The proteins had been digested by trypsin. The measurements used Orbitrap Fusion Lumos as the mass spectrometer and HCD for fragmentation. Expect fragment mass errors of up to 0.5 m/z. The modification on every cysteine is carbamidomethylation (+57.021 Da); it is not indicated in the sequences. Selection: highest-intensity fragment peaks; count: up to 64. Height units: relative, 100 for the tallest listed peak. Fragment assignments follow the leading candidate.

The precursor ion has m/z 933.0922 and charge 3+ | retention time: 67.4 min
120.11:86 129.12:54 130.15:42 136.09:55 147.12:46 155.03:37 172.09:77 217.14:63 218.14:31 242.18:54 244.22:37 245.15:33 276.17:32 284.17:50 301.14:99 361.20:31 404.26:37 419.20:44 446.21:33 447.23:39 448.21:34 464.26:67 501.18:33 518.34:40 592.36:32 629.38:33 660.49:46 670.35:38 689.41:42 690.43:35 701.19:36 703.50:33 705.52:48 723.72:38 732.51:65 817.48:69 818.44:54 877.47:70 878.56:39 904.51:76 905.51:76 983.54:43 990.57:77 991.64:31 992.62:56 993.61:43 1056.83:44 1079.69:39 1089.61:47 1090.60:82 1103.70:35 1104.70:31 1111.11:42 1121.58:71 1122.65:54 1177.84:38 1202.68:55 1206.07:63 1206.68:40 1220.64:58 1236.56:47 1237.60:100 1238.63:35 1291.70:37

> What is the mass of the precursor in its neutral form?
It is 2796.255 Da, since (m/z − 1.00728) × 3 gives that value.

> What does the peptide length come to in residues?
Number of residues: 25.

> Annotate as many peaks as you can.
- y(1) +K, 147.12
- y(4) +GFL, 464.26
- y(5) +K, 592.36
- y(6) +I, 705.52
- y(8) +GD, 877.47
- y(9) +D, 992.62
- y(10) +E, 1121.58
- y(11) +V, 1220.64
- y(12) +A, 1291.70
- y(13)^2+ +N, 703.50
- y(20)^2+, 1111.11
- b(2) +GN, 172.09
- b(3) +E, 301.14
- b(20)^2+, 1103.70
- y(1)-H2O, 129.12
- y(2)-H2O, 242.18
- b(4)-H2O or y(4)-H2O, 446.21
- imm. F, 120.11
- imm. Y, 136.09
- y(8) isotope, 878.56
- y(9) isotope, 993.61
- y(10) isotope, 1122.65

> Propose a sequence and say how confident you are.
GNEYLGDYM[Oxidation]AFDNAVEDGDIKGFLK (very strong, 98%)